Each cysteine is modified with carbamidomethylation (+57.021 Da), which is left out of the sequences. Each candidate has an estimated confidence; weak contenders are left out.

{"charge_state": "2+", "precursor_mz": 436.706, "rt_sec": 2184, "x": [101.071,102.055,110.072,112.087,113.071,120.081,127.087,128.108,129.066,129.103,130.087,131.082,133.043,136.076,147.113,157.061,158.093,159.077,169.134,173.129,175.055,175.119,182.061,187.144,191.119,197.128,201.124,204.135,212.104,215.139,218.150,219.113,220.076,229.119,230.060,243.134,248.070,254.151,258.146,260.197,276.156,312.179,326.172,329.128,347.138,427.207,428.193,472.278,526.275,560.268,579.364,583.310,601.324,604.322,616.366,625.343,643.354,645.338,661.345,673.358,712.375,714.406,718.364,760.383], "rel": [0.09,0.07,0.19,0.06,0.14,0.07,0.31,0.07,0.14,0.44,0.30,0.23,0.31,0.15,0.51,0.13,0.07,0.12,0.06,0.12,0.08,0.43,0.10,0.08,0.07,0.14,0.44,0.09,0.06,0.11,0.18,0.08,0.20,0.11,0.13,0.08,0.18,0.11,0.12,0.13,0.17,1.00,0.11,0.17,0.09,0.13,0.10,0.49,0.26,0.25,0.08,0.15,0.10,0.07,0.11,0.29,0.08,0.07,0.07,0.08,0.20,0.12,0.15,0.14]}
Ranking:
* CSVVDHR (0.99)
Monoisotopic mass: 871.3970 Da; Matched intensity: 35%; Observed mass: 871.397 Da; Termini: one end was not made by the enzyme; Residues the ladder does not order: none
Peak identities: y2 (312.179), y1 (175.119), a1 (133.043), y5 (625.343), y4 (526.275), a2 (220.076), y6 (712.375), H immonium (110.072), b2 (248.070), b3-H2O (329.128), b2-H2O (230.060), y3 (427.207), prec-NH3 2+ (428.193), b3 (347.138), y1-NH3 (158.093), R-NH3 immonium (112.087)

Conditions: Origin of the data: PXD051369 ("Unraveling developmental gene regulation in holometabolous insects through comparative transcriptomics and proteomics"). Organism: Bombyx mori. Sample conditions: material: whole animal; time: pupa, day 3 post-pupation; stage: pupa. Enzyme: trypsin. MS2 spectra: HCD, acquired on Orbitrap Exploris 480.